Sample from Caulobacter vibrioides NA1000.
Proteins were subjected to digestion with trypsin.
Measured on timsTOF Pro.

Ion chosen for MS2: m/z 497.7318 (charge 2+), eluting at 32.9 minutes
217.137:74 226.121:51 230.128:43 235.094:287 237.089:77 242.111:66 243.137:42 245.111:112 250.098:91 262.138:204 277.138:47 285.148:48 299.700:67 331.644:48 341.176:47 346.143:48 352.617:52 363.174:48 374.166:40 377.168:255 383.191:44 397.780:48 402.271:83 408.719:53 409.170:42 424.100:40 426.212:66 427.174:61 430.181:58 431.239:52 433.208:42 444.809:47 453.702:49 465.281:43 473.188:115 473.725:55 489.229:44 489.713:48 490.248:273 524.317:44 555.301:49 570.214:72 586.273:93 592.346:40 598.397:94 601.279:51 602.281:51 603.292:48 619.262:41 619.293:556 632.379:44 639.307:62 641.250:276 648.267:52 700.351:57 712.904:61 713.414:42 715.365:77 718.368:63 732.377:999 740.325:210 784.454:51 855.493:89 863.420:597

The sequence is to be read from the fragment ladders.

With a charge of 2+, the precursor at m/z 497.7318 amounts to 993.449 Da as a neutral molecule.

y ladder as read from the C-terminus, with water plus a proton (19.018) as the base:
y2 262.138: +243.120 = a gap (could be D + K, or G + W, or R + S, in either order)
y3 377.168: +115.030 = D
y4 490.248: +113.080 = L/I
y5 619.293: +129.045 = E
y6 732.377: +113.084 = L/I
y7 863.420: +131.043 = M
The whole peptide (MH+) lies 131.04 above the last y ion, matching M

These singly charged ions give only part of the sequence: MMLELD[243.120]. I and L are not distinguished.

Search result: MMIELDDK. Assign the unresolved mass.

DK weighs 243.122, for the gap of 243.120.
Its calculated mass is 993.451 Da, and the precursor gives 993.449.

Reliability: confident
Ion assignments:
| m/z | ion |
|---|---|
| 262.138 | y2 +DK |
| 377.168 | y3 +D |
| 490.248 | y4 +L |
| 619.293 | y5 +E |
| 732.377 | y6 +I |
| 863.420 | y7 +M |
| 245.111 | y2-NH3 |
| 601.279 | y5-H2O |
| 715.365 | y6-NH3 |
| 235.094 | a2 |
| 489.229 | p-NH3^2 |
| 473.188 | internal ELDD |